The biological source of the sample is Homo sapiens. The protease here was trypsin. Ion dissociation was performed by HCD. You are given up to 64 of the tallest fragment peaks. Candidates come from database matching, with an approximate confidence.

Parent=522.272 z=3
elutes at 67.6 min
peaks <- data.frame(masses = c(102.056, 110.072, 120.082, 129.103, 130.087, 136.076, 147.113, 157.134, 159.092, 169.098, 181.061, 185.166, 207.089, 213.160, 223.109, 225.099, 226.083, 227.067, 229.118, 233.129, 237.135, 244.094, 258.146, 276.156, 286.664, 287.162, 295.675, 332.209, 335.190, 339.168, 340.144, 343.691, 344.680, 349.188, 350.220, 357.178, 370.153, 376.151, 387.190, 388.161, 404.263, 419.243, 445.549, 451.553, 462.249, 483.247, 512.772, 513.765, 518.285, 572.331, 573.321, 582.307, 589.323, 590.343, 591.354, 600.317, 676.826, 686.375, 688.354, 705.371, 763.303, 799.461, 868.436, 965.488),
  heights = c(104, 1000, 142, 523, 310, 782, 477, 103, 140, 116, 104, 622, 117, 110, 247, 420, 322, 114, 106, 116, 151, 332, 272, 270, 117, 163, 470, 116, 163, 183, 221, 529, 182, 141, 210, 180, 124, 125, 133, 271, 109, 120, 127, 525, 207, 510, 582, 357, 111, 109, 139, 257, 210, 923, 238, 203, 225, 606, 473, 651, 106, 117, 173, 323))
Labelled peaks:
110.072,immonium H
129.103,y1-H2O
130.087,y1-NH3
136.076,immonium Y
147.113,y1
159.092,immonium W
185.166,a2
207.089,internal HS-H2O
213.160,b2
225.099,internal HS
237.135,internal VH
287.162,y4-NH3++
295.675,y4++
332.209,b3-H2O
349.188,b6++
350.220,b3
370.153,internal HSY-H2O
376.151,internal PYD
388.161,internal HSY
404.263,y3
419.243,b4-H2O
451.553,y10+++
483.247,y7++
572.331,y4-H2O
573.321,y4-NH3
582.307,b5-H2O
590.343,y4
600.317,b5
676.826,y10++
705.371,y5
868.436,y6
965.488,y7
Putative peptide: LVHSYPYDWRTK
Posterior probability: 99%
Molecular formula: C74H105N19O19
Calculated monoisotopic mass: 1563.7834 Da
Protein match: Isoleucine--tRNA ligase, mitochondrial (IARS2, Q9NSE4)
Species: Homo sapiens
Precursor neutral mass: 1563.794 Da